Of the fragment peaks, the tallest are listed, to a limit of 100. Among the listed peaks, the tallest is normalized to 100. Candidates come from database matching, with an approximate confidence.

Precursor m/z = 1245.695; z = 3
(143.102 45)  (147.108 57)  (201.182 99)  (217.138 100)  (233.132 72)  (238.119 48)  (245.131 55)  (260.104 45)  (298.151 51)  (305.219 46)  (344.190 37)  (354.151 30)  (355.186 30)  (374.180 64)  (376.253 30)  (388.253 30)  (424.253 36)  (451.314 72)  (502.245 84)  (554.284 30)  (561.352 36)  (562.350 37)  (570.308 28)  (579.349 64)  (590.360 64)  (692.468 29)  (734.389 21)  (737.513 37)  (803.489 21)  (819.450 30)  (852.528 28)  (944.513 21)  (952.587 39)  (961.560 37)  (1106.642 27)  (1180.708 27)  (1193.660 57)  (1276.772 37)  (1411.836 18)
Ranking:
* (+304.21)-K(+304.21)NTLNPYYNESFSFEVPFEQIQK(+304.21) (confidence 0.90)
PTMs: an iTRAQ 8-plex tag on the N-terminus, an iTRAQ 8-plex tag on K1 and an iTRAQ 8-plex tag on K23
Formula: C152[13C]21H260N39[15N]3O49
Monoisotopic mass: 3733.9760 Da
Intensity explained: 25%
Bonds covered: 7 of 22
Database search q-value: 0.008
Fragment ions:
| m/z | ion |
|---|---|
| 451.314 | y1 |
| 692.468 | y3 |
| 1193.660 | y7 |
| 737.513 | b1 |
| 952.587 | b3 |
| 590.360 | b5(2+) |
| 1276.772 | b6 |
| 562.350 | y2-17 |
| 803.489 | y4-17 |
| 819.450 | y11-18(2+) |

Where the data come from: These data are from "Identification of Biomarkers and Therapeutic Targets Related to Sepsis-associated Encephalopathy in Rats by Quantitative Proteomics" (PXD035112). Taxon: Rattus norvegicus. The study looks for brain proteins altered in sepsis-associated encephalopathy in a rat model. Rats got cecal ligation and puncture (CLP) or sham surgery, whole brains were taken 24 h later, and pooled brain lysates from both groups were compared by isobaric-labelled quantitative proteomics. The sample: strain: Sprague-Dawley; material: whole brain tissue; time: 24 h after surgery; mixed groups: cecal ligation and puncture sepsis and sham surgery. Protein cleavage by trypsin. The experiment used TripleTOF 5600 as its mass spectrometer.